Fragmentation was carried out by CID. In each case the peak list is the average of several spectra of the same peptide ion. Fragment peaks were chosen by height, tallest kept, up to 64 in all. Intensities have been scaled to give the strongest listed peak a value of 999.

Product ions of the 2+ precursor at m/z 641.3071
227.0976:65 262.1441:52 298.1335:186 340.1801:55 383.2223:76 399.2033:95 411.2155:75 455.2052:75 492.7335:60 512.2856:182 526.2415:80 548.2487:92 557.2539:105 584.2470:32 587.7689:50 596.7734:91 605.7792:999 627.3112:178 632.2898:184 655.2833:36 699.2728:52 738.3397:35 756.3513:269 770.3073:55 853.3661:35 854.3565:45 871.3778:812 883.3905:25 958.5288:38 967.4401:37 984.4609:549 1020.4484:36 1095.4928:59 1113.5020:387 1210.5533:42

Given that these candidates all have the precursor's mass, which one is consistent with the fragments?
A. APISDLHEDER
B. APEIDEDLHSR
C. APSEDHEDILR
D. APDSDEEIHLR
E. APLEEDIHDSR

B, peptide APEIDEDLHSR. How many b and y ions does each candidate match? 5 for A, 19 for B, 4 for C, 4 for D and 10 for E.

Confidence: high
Annotated peaks: {"262.1441": "y2", "399.2033": "y3", "512.2856": "y4", "627.3112": "y5", "756.3513": "y6", "871.3778": "y7", "984.4609": "y8", "492.7335": "y8++", "1113.5020": "y9", "557.2539": "y9++", "1210.5533": "y10", "605.7792": "y10++", "298.1335": "b3", "411.2155": "b4", "526.2415": "b5", "655.2833": "b6", "770.3073": "b7", "883.3905": "b8", "1020.4484": "b9", "738.3397": "y6-H2O", "853.3661": "y7-H2O", "854.3565": "y7-NH3", "967.4401": "y8-NH3", "1095.4928": "y9-H2O", "548.2487": "y9-H2O++", "596.7734": "y10-H2O++", "383.2223": "a4", "632.2898": "precursor-H2O++", "227.0976": "internal-PE", "340.1801": "internal-PEI", "455.2052": "internal-PEID", "584.2470": "internal-PEIDE", "699.2728": "internal-PEIDED"}